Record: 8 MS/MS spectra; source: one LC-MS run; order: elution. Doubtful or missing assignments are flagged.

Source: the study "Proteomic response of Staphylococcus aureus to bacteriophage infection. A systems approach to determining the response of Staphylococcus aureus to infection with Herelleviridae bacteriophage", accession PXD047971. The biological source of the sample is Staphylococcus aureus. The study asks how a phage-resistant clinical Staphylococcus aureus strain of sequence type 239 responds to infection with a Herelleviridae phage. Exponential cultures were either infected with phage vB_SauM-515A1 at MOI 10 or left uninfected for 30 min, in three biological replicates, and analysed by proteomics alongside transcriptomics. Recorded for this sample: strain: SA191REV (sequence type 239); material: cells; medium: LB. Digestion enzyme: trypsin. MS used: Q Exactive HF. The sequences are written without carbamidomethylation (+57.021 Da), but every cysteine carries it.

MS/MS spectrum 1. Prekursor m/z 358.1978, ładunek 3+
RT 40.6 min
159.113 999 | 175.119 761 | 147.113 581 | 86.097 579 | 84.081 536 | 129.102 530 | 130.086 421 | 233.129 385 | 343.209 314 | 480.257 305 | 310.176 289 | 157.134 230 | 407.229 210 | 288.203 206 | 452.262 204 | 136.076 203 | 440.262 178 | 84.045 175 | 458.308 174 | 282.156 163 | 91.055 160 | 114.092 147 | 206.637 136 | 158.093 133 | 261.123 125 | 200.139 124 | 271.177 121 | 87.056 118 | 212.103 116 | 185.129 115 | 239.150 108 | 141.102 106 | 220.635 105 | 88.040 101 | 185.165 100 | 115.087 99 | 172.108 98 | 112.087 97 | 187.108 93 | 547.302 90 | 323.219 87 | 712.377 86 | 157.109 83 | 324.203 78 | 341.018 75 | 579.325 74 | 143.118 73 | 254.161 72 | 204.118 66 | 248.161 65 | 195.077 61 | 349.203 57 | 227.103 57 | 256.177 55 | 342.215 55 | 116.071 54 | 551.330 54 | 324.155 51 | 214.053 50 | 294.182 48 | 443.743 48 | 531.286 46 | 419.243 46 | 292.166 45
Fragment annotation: 147.113 (y1 +K); 310.176 (y2 +Y); 407.229 (y3 +P); 204.118 (y3 2+); 443.743 (y7 2+); 187.108 (b2 +SV); 343.209 (b3 +R); 172.108 (b3 2+); 440.262 (b4 +P); 220.635 (b4 2+); 129.102 (y1-H2O); 130.086 (y1-NH3); 292.166 (y2-H2O); 159.113 (a2); 324.155 (int PPE); 480.257 (int RPPE); 84.045 (immonium E-H2O); 84.081 (immonium K-NH3); 112.087 (immonium R-NH3); 136.076 (immonium Y)
Ranked matches:
1. SVRPPEPYK	0.99
Order taken from the database: S1-V2, P5-E6

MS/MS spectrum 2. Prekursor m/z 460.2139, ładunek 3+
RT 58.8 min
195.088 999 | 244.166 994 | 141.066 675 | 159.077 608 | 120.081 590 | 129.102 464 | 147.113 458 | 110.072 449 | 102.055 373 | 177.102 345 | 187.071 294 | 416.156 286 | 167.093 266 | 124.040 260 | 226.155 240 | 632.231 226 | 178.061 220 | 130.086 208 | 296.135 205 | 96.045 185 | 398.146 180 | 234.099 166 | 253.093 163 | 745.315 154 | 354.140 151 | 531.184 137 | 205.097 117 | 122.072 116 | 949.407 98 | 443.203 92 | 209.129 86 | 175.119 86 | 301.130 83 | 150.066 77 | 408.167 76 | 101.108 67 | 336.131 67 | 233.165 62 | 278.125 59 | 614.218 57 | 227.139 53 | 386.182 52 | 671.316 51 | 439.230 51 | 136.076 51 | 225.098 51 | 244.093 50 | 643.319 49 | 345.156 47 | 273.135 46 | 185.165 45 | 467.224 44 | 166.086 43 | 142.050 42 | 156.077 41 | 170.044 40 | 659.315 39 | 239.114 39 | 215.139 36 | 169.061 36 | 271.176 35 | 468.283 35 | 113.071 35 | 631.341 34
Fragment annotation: 147.113 (y1 +K); 244.166 (y2 +P); 659.315 (y5 +HYD); 187.071 (b2 +GE); 244.093 (b3 +G); 129.102 (y1-H2O); 130.086 (y1-NH3); 226.155 (y2-H2O); 227.139 (y2-NH3); 169.061 (b2-H2O); 159.077 (a2); 336.131 (int TDH-H2O); 354.140 (int TDH); 416.156 (int DHY); 467.224 (int LTDH); 531.184 (int DHYD); 101.108 (immonium K); 102.055 (immonium E); 110.072 (immonium H); 120.081 (immonium F); 136.076 (immonium Y)
Ranked matches:
1. GEGFLTDHYDPK	0.90
Order taken from the database: G1-E2, F4-D7, H8-D10

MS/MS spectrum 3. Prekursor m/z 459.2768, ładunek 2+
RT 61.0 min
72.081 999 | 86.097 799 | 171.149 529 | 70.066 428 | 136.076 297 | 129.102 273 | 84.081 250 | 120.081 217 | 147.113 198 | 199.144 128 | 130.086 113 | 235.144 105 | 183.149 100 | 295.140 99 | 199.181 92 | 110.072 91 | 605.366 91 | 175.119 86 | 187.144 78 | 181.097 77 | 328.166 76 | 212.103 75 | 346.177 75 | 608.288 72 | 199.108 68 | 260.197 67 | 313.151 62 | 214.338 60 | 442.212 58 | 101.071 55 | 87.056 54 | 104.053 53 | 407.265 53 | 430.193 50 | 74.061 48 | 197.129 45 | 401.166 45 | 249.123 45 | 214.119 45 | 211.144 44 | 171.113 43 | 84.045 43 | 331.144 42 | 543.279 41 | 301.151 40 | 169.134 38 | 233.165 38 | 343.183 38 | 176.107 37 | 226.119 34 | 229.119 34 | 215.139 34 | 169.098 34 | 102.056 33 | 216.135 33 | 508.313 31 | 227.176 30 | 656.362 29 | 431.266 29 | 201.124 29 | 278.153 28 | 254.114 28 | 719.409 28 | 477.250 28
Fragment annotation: 147.113 (y1 +K); 260.197 (y2 +I); 407.265 (y3 +F); 508.313 (y4 +T); 605.366 (y5 +P); 719.409 (y6 +N); 199.144 (b2 +VV); 129.102 (y1-H2O); 130.086 (y1-NH3); 171.149 (a2); 171.113 (int PT-CO); 181.097 (int PT-H2O); 199.108 (int PT); 212.103 (int NP); 214.119 (int VN); 249.123 (int TF); 295.140 (int NPT-H2O); 313.151 (int NPT); 328.166 (int PTF-H2O); 346.177 (int PTF); 70.066 (immonium P); 72.081 (immonium V); 74.061 (immonium T); 84.081 (immonium K-NH3); 86.097 (immonium L/I); 87.056 (immonium N); 120.081 (immonium F)
Ranked matches:
1. VVNPTFIK	0.99
Order taken from the database: none

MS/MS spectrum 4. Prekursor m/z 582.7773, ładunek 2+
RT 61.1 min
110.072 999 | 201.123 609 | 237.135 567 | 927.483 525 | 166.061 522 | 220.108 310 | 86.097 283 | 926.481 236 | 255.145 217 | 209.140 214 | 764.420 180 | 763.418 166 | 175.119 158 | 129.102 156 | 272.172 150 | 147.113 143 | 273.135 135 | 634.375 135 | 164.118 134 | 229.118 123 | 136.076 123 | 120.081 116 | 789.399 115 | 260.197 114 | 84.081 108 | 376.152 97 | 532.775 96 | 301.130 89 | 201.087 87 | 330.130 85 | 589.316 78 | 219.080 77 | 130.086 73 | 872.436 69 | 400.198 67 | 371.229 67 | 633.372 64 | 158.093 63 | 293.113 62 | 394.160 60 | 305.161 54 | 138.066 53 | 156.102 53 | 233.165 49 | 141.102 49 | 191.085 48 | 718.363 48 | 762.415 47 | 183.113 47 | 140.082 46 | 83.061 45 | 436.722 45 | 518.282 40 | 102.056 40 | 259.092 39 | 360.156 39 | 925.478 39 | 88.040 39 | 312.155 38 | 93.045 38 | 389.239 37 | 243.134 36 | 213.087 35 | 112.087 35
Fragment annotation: 147.113 (y1 +K); 260.197 (y2 +L); 389.239 (y3 +E); 518.282 (y4 +E); 589.316 (y5 +A); 718.363 (y6 +E); 789.399 (y7 +A); 229.118 (b2 +DI); 376.152 (b3 +M[Oxidation]); 129.102 (y1-H2O); 130.086 (y1-NH3); 371.229 (y3-H2O); 872.436 (y8-CH4SO); 312.155 (b3-CH4SO); 88.040 (a1); 201.123 (a2); 330.130 (int EAE); 84.081 (immonium K-NH3); 86.097 (immonium L/I); 102.056 (immonium E)
Ranked matches:
1. DIM[Oxidation]AEAEELK	0.99
Order taken from the database: D1-I2
Probable co-eluting peptide: VHYETFIPR [z=2] - 175.119 (y1); 237.135 (b2); 272.172 (y2); 400.198 (b3); 633.372 (y5); 762.415 (y6); 925.478 (y7)

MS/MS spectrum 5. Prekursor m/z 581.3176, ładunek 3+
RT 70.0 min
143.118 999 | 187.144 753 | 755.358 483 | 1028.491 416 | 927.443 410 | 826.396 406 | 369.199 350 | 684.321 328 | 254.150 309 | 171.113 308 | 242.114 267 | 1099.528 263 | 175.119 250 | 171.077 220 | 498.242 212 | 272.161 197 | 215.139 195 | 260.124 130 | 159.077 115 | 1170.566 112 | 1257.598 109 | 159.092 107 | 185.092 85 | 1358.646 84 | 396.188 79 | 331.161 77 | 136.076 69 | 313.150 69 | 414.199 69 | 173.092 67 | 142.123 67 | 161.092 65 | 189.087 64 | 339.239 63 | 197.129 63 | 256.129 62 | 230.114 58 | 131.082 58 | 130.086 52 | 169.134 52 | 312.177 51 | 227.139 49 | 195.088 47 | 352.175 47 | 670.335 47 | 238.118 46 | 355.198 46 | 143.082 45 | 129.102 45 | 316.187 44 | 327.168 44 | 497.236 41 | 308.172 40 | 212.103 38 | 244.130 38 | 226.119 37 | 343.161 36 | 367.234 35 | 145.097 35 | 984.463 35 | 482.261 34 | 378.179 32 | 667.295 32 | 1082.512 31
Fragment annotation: 482.261 (y4); 171.113 (b2 +GL); 308.172 (b3 +H); 670.335 (b6 +YQA); 129.102 (y1-H2O); 130.086 (y1-NH3); 143.118 (a2); 136.076 (immonium Y)
Ranked matches:
1. GLHYQALQVLHTYAK	0.90
Order taken from the database: G1-L2, Y4-A6, L7-H11, T12-K15
Probable co-eluting peptide: GITITSAATTAAWEGHR [z=3] - 175.119 (y1); 272.161 (b3); 312.177 (y2); 369.199 (y3); 498.242 (y4); 684.321 (y5); 755.358 (y6); 826.396 (y7); 927.443 (y8); 1028.491 (y9); 1099.528 (y10); 1170.566 (y11); 1257.598 (y12); 1358.646 (y13)

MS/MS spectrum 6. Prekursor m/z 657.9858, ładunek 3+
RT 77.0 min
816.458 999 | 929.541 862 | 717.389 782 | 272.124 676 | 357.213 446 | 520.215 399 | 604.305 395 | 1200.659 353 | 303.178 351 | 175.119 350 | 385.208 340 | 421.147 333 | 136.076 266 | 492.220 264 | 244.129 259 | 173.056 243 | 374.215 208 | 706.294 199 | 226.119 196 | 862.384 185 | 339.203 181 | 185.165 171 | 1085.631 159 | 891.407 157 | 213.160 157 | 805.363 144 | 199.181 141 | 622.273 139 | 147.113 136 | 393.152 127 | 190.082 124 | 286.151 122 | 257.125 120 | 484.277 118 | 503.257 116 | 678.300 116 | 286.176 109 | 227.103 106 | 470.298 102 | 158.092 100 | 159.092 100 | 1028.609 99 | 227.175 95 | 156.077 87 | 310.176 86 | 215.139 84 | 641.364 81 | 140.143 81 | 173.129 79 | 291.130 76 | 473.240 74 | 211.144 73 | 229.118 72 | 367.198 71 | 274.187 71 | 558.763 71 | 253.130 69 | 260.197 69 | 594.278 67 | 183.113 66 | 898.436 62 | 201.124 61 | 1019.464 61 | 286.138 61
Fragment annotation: 147.113 (y1 +K); 260.197 (y2 +L); 622.273 (b5); 594.278 (a5)
Ranked matches:
1. AEHFHIFMGNDNDALLK	0.60

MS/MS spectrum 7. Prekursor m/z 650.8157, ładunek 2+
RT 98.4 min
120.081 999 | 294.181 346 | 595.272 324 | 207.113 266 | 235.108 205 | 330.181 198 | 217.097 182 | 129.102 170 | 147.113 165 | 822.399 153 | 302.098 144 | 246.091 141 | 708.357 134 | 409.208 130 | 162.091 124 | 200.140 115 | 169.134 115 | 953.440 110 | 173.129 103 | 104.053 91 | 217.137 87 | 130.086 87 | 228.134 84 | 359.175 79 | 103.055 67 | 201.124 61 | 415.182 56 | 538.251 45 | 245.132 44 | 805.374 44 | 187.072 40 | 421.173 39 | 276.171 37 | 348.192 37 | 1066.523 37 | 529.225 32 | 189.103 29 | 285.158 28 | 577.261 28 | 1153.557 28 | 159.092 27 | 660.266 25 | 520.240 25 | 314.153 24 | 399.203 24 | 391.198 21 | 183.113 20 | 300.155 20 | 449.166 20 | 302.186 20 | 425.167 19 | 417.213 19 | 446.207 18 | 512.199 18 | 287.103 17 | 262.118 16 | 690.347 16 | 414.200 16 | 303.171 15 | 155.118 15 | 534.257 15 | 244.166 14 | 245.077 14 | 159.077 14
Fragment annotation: 147.113 (y1 +K); 294.181 (y2 +F); 409.208 (y3 +D); 538.251 (y4 +E); 595.272 (y5 +G); 708.357 (y6 +I); 822.399 (y7 +N); 953.440 (y8 +M); 1066.523 (y9 +L); 1153.557 (y10 +S); 235.108 (b2 +FS); 348.192 (b3 +L); 129.102 (y1-H2O); 130.086 (y1-NH3); 276.171 (y2-H2O); 391.198 (y3-H2O); 520.240 (y4-H2O); 577.261 (y5-H2O); 690.347 (y6-H2O); 805.374 (y7-NH3); 217.097 (b2-H2O); 330.181 (b3-H2O); 207.113 (a2); 159.077 (int GE-CO); 173.129 (int SL-CO); 183.113 (int SL-H2O); 187.072 (int GE); 200.140 (int NI-CO); 201.124 (int SL); 217.137 (int LM-CO); 228.134 (int NI); 245.077 (int ED); 245.132 (int LM); 246.091 (int MN); 285.158 (int NIG); 300.155 (int IGE); 302.098 (int GED); 359.175 (int LMN); 414.200 (int NIGE); 415.182 (int IGED); 446.207 (int SLMN); 449.166 (int GEDF); 104.053 (immonium M); 120.081 (immonium F)
Ranked matches:
1. FSLMNIGEDFK	0.99
Order taken from the database: none

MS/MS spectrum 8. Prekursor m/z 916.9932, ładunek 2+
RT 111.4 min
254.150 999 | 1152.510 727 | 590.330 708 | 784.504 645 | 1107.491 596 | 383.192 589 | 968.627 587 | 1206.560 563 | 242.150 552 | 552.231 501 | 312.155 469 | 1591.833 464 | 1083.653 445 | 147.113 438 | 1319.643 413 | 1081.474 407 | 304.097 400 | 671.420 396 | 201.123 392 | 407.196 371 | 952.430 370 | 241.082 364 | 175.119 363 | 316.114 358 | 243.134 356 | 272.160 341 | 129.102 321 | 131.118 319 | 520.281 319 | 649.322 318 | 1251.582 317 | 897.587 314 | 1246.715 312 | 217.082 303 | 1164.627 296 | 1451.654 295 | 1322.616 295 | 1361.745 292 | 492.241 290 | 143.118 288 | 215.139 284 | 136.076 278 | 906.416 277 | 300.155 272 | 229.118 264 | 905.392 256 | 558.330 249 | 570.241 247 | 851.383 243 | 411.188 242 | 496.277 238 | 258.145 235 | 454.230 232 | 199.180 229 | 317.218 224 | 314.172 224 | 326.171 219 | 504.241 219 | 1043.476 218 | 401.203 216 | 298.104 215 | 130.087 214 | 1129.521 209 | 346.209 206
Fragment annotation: 175.119 (y1 +R); 671.420 (y7); 784.504 (y8 +I); 897.587 (y9 +I); 968.627 (y10 +A); 1083.653 (y11 +D); 1246.715 (y12 +Y); 1361.745 (y13 +D); 1591.833 (y15 +TE); 242.150 (b2 +LQ); 326.171 (b3-NH3); 454.230 (b4-H2O); 570.241 (b5-NH3); 300.155 (int DAI); 136.076 (immonium Y)
Ranked matches:
1. LQTEDYDAIILAAAGLR	0.99
Order taken from the database: L1-Q2, T3-E4, L11-L16